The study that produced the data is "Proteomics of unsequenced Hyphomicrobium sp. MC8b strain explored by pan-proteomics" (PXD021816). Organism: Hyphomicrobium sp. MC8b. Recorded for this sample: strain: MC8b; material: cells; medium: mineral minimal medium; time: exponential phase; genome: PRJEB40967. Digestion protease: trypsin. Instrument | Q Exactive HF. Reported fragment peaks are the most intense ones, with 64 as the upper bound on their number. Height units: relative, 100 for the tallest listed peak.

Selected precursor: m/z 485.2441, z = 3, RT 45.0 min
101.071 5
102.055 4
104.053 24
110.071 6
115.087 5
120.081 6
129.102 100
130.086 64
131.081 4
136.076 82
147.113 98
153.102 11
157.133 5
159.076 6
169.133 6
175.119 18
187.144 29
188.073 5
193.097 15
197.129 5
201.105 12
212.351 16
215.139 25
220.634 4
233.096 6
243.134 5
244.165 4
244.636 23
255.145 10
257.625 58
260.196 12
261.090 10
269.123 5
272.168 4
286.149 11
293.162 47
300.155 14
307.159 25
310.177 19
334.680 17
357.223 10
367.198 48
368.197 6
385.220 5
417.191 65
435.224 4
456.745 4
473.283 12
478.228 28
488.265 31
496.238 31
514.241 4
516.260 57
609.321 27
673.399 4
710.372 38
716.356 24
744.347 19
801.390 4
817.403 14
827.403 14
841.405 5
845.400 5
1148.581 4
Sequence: MERVPMTLEGYK (prob. 50%); else MERVPMTIEGYK (prob. 50%)
Observed mass: 1452.710 Da
What each peak is for the leading candidate:
102.055,immonium E
104.053,immonium M
129.102,y1-H2O+
130.086,y1-NH3+
136.076,immonium Y
147.113,y1+
169.133,int VP-CO
187.144,int TL-CO
197.129,int VP
215.139,int TL
233.096,a2+
243.134,int LE
261.090,b2+
286.149,int ER
300.155,int LEG
307.159,b5++
310.177,y2+
367.198,y3+
385.220,int ERV
417.191,b3+
478.228,y4-H2O+
488.265,a4+
496.238,y4+
516.260,b4+
609.321,y5+
710.372,y6+
716.356,a6+
744.347,b6+
817.403,a7+
841.405,y7+
845.400,b7+